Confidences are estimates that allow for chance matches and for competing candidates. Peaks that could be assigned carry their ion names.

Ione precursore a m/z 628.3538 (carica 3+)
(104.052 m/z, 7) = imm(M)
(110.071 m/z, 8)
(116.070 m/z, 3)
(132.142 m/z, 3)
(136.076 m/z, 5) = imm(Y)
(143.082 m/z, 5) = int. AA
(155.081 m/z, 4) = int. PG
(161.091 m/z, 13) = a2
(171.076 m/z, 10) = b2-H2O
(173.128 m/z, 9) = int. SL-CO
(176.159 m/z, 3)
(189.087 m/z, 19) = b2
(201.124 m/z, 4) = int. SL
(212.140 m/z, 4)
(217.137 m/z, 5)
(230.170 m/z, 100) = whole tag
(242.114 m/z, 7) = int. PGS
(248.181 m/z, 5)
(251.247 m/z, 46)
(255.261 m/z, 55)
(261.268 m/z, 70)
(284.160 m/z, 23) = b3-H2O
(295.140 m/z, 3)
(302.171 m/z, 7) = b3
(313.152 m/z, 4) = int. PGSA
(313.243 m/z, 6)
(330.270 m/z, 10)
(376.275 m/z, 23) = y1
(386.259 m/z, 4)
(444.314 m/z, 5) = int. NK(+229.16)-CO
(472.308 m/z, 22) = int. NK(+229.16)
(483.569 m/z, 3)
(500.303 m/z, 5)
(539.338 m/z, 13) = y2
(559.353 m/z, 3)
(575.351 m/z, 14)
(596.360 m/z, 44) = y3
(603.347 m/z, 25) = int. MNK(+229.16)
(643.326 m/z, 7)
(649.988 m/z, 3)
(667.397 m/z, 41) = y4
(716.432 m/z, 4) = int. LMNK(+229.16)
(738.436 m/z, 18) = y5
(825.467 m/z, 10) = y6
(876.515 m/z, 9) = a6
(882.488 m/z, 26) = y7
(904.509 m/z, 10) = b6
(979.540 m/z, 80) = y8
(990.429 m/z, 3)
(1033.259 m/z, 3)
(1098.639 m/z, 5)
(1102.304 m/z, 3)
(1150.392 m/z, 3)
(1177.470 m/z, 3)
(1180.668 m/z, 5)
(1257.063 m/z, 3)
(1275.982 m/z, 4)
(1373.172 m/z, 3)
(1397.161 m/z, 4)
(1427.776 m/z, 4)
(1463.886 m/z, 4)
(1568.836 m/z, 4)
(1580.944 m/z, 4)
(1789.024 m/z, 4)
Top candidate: TSLMNK(+229.16)PGSAAGYK(+229.16) (prob. 99%)
Modified residues: a TMT 6/10/11-plex tag on K6 and a TMT 6/10/11-plex tag on K14
Chemical formula: C77[13C]8H141N19[15N]2O24S
Monoisotopic mass: 1882.0388 Da
Precursor error: +0.4 ppm
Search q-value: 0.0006
Protein: Trifunctional enzyme subunit alpha, mitochondrial (MGAL_10B033388, A0A8B6CMG1)
Position in protein: 309-322
Species: Mytilus galloprovincialis
Measured neutral mass: 1882.040 Da
Residues the ladder does not order: T1-S2, M4-K6

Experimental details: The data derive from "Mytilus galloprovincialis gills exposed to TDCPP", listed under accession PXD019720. Species: Mytilus galloprovincialis. Sample details: run type: fraction series; material: gills; mixed conditions: control, solvent control (acetone) and TDCPP 10 µg/L at 7 and 28 days; extract: high pH reversed-phase peptide fraction; fraction: fraction 6. Digestion protease: trypsin. Instrument of acquisition: LTQ Orbitrap Elite.